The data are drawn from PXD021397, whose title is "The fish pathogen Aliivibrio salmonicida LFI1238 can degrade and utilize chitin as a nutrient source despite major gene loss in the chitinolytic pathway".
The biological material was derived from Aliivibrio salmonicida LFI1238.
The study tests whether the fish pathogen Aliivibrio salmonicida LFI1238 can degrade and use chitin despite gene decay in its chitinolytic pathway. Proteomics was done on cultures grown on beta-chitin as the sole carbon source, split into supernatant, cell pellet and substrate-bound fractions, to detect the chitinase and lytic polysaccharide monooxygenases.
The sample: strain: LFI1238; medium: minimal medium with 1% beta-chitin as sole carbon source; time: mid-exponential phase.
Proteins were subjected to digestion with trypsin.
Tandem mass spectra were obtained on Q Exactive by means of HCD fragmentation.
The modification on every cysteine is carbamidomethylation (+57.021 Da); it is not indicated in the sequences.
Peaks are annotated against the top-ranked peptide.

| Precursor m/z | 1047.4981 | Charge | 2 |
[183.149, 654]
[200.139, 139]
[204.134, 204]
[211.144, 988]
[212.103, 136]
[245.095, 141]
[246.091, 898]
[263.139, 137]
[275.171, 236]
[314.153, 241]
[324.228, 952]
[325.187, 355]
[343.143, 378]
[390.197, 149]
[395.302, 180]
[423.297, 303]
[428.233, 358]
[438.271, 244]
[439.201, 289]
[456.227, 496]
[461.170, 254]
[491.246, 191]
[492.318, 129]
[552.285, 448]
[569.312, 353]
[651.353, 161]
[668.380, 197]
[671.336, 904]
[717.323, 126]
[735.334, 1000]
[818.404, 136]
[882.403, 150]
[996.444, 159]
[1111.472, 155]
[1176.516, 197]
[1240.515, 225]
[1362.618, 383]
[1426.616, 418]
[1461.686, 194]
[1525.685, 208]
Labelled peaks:
m/z 183.149: internal PL-CO
m/z 204.134: y2
m/z 211.144: internal PL
m/z 212.103: internal NP
m/z 245.095: internal PM(ox)
m/z 246.091: b2
m/z 275.171: y3
m/z 324.228: internal PLL
m/z 325.187: internal NPL
m/z 343.143: b3
m/z 390.197: y4
m/z 423.297: internal PLLV
m/z 428.233: a4
m/z 438.271: internal NPLL
m/z 439.201: b4-NH3
m/z 456.227: b4
m/z 461.170: internal PM(ox)TD
m/z 491.246: y5
m/z 552.285: b5-NH3
m/z 569.312: b5
m/z 651.353: b6-NH3
m/z 668.380: b6
m/z 671.336: y7-CH4SO
m/z 717.323: y7-H2O
m/z 735.334: y7
m/z 818.404: y8-CH4SO
m/z 882.403: y8
m/z 996.444: y9
m/z 1111.472: y10
m/z 1176.516: y11-CH4SO
m/z 1240.515: y11
m/z 1362.618: y13-CH4SO
m/z 1426.616: y13
m/z 1461.686: y14-CH4SO
m/z 1525.685: y14
Top candidate: MNPLLVSVEDNFPM(ox)TDAGK, 0.98
Modifications: oxidation on M14; Chemical formula: C90H144N22O31S2; Monoisotopic mass: 2092.9809 Da; Error: +0.3 ppm; Share of listed intensity explained: 94%; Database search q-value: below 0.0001; Protein: Putative outer membrane protein (VSAL_I0165, B6EPC2); Protein positions: 86-104; Observed mass: 2092.982 Da